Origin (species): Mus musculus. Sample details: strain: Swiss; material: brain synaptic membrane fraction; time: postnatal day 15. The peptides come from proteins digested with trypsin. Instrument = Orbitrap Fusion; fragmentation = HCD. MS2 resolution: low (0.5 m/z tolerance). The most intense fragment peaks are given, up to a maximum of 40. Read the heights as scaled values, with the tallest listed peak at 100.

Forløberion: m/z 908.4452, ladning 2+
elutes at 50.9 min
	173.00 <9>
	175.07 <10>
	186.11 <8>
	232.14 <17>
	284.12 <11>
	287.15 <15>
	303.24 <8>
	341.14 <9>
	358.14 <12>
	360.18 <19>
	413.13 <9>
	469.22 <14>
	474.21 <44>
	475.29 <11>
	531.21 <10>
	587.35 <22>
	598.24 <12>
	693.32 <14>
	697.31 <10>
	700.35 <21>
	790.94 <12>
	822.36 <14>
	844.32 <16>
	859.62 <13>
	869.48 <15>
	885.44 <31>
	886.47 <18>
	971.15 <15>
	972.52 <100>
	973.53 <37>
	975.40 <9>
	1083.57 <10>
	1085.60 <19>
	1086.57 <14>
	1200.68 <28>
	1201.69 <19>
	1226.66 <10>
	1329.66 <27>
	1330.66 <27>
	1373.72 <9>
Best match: EATGQEDISGQLINGAGR, firm
Theoretical neutral mass: 1814.8759 Da; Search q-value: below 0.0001; From protein: WD repeat-containing protein 81 (Wdr81, Q5ND34); Location: 613-630; Residues the ladder does not order: E1-Q5, G10-Q11
Interpreted peaks: y1 at 175.07, y2 at 232.14, y3 at 303.24, y4 at 360.18, y5 at 474.21, y6 at 587.35, y7 at 700.35, y9 at 885.44, y10 at 972.52, y11 at 1085.60, y12 at 1200.68, y13 at 1329.66, b8 at 844.32, b3-18 at 284.12, b4-18 at 341.14, b5-18 at 469.22, b6-18 at 598.24, a2 at 173.00, y5 13C at 475.29, y9 13C at 886.47, y10 13C at 973.53, y11 13C at 1086.57, y12 13C at 1201.69, y13 13C at 1330.66